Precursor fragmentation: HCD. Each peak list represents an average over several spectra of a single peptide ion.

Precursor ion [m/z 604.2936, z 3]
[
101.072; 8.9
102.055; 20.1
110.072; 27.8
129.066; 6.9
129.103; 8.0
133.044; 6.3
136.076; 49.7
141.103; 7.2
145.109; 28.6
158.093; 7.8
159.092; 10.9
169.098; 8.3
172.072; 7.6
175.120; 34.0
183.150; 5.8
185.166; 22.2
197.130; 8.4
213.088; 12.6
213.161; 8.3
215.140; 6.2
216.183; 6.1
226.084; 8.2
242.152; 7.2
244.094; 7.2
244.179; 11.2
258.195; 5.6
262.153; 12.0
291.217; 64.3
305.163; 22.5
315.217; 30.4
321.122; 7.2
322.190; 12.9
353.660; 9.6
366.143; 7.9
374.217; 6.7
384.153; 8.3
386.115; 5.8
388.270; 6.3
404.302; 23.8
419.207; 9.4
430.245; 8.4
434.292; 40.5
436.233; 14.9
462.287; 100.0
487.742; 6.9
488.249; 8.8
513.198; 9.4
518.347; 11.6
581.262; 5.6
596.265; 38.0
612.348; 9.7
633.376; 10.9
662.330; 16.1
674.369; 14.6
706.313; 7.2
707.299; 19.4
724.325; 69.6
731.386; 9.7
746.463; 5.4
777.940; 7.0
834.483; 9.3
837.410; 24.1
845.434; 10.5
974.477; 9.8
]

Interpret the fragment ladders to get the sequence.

The precursor's neutral mass is 1809.859 Da, given m/z 604.2936 and charge 3+.

The y-ion series, read from the C-terminus, with a start of 19.018 (water plus a proton):
y1 175.120: +156.102 = R
y2 322.190: +147.070 = F
y3 436.233: +114.043 = N
y ion 596.265: +160.032 = perhaps C + G (order unknown)
y ion 724.325: +128.060 = Q
y ion 837.410: +113.085 = L/I
End of the y ladder to MH+: 973.46 = an unresolved gap

b series | from N-terminus | start H+ (1.007):
b1 244.179: +243.172 = V with the terminal +144.10
b2 315.217: +71.038 = A
b3 462.287: +147.070 = F
b5 674.369: +212.082 = perhaps D + P (order unknown)
b6 731.386: +57.017 = G
b7 845.434: +114.048 = N
b8 974.477: +129.043 = E

Reading, N- to C-terminus: (+144.10)-VAF[212.082 Da]GNELQ[160.032 Da]NFR (unresolved stretches are given as masses). I and L are not distinguished.

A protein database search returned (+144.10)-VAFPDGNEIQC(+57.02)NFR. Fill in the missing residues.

- PD: calculated 212.080, observed 212.082
- C(+57.02): calculated 160.031, observed 160.032
Calculated mass 1809.859 Da; observed 1809.859 Da.

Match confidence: firm, 99%
Peak identities:
y1: 175.12
y2: 322.19
y3: 436.23
y4: 596.27
y5: 724.33
y6: 837.41
y6 2+: 419.21
b1: 244.18
b2: 315.22
b3: 462.29
b5: 674.37
b6: 731.39
b7: 845.43
b8: 974.48
y1-NH3: 158.09
y2-NH3: 305.16
y5-NH3: 707.30
a1: 216.18
a3: 434.29
internal GN: 172.07
internal PD: 213.09
internal NE-H2O: 226.08
internal IQ: 242.15
internal NE: 244.09
internal PDGN: 384.15
internal PDGNE: 513.20
immonium Q: 101.07
immonium E: 102.06
immonium C(cam): 133.04
tag ion: 145.11